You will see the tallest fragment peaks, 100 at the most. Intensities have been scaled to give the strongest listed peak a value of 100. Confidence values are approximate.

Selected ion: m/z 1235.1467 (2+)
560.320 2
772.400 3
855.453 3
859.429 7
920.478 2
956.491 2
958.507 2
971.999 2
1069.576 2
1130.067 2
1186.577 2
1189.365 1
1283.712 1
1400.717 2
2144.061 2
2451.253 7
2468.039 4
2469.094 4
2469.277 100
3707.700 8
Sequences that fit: {"VLLDSPETTITINNVSPDQWVK": "90%"}
Formula: C110H177N27O37
Precursor mass error: -0.4 ppm
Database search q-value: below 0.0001
Stretches of unproven order: V1-L3, D4-T8, T11-I12, P17-D18, Q19-K22
Identified fragments: [(560.320, "y4"), (772.400, "y6"), (855.453, "b8"), (859.429, "y7"), (956.491, "b9"), (958.507, "y8"), (1069.576, "b10"), (1186.577, "y10"), (1283.712, "b12"), (1400.717, "y12"), (2144.061, "y19"), (2469.277, "precursor")]

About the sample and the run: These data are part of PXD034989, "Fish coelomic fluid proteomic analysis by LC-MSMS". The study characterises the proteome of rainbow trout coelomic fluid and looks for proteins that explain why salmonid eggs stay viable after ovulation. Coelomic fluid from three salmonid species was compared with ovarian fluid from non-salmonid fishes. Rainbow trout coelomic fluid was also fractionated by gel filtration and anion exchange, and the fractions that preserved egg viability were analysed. Digest: trypsin. The spectra were recorded on timsTOF Pro.